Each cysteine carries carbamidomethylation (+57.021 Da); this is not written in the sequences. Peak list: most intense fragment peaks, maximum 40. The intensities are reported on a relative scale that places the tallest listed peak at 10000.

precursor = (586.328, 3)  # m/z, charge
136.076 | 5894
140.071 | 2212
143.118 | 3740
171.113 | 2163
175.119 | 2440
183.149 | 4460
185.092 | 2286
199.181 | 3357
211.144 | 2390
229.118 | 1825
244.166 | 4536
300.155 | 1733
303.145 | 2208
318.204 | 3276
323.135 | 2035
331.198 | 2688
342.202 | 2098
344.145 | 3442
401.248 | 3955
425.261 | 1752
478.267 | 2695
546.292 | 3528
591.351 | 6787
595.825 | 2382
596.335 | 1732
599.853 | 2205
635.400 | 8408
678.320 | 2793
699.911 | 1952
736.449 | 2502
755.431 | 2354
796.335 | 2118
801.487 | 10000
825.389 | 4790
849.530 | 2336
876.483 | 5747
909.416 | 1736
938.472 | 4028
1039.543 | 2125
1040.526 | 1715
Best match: ETQSIHFLPILFSPK [almost certain, 99%]
PTMs: none
Chemical formula: C84H129N19O22
Monoisotopic mass: 1755.9560 Da
Intensity explained: 37%
Marked peaks:
| m/z | ion |
|---|---|
| 244.166 | y2 |
| 331.198 | y3 |
| 478.267 | y4 |
| 591.351 | y5 |
| 801.487 | y7 |
| 401.248 | y7++ |
| 599.853 | y10++ |
| 699.911 | y12++ |
| 755.431 | y13-NH3++ |
| 678.320 | b6-H2O |
| 825.389 | b7-H2O |
| 938.472 | b8-H2O |
Likely also present: MGFAM[+15.9949]ELILTPIIHR [z=3] - y1 175.119, y3 425.261, y5 635.400, y6 736.449, b7 796.335, y7 849.530, b8 909.416

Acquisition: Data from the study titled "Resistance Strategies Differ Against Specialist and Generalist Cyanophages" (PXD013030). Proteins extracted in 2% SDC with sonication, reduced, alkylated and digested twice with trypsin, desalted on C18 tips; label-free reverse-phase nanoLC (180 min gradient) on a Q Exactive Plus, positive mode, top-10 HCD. Sample conditions: organism: Synechococcus; treatment: cyanophage infection. Protease for the digest: trypsin. Ions fragmented via HCD.